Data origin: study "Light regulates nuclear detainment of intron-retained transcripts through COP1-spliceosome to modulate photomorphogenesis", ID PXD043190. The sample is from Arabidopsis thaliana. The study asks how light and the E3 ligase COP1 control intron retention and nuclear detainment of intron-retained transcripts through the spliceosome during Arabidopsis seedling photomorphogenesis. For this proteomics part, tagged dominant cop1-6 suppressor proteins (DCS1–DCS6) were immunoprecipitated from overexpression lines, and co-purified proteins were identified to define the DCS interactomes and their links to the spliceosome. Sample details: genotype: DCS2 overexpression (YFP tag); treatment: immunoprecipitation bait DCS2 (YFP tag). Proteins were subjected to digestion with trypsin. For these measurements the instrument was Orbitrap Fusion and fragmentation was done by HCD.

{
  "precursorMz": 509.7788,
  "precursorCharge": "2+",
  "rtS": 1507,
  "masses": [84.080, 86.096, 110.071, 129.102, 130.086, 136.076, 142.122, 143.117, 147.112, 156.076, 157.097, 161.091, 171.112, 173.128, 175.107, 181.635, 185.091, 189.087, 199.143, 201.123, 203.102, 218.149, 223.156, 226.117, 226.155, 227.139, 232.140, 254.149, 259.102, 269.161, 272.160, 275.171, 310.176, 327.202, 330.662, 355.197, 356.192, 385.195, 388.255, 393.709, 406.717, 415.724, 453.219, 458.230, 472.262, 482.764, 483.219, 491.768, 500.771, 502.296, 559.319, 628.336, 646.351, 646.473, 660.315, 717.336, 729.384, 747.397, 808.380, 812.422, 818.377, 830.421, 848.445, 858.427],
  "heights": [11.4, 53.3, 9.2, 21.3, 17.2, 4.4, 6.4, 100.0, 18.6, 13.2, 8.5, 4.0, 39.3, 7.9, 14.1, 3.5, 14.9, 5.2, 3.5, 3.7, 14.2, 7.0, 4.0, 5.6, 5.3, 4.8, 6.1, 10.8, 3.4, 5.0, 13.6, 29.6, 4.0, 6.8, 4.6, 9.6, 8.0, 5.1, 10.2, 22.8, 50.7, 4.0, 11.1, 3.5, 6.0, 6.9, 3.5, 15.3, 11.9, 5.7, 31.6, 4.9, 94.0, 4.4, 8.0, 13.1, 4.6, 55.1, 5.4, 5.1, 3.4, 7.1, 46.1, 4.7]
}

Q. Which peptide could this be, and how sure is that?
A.
1. GLTTSGNIGAK, probability 99%

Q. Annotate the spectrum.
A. 143.117 -> a2, 646.351 -> y7, 747.397 -> y8, 86.096 -> immonium L/I, 848.445 -> y9, 171.112 -> b2, 559.319 -> y6, 275.171 -> y3, 129.102 -> y1-18, 147.112 -> y1, 130.086 -> y1-17, 185.091 -> int(TT-18), 203.102 -> int(TT), 175.107 -> int(TT-28), 272.160 -> b3, 500.771 -> precursor-18^2+, 84.080 -> immonium K-17, 254.149 -> b3-18, 388.255 -> y4, 355.197 -> b4-18, 356.192 -> int(NIGA), 218.149 -> y2, 472.262 -> y10-18^2+, 502.296 -> y5, 189.087 -> int(TS), 628.336 -> y7-18, 729.384 -> y8-18, 415.724 -> y9-18^2+, 161.091 -> int(TS-28), 201.123 -> y2-17, 259.102 -> int(SGN)

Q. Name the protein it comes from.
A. AT5G66420 protein (At5g66420, Q9FJZ7), residues 661 to 671; the same sequence is also encoded elsewhere (other genes: 3).

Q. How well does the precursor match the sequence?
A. The m/z calculates to 509.7800, so the error is -2.4 ppm.

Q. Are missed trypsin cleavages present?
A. Missed cleavages: none.

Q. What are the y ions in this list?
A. y1, y2, y3, y4, y5, y6, y7, y8 and y9.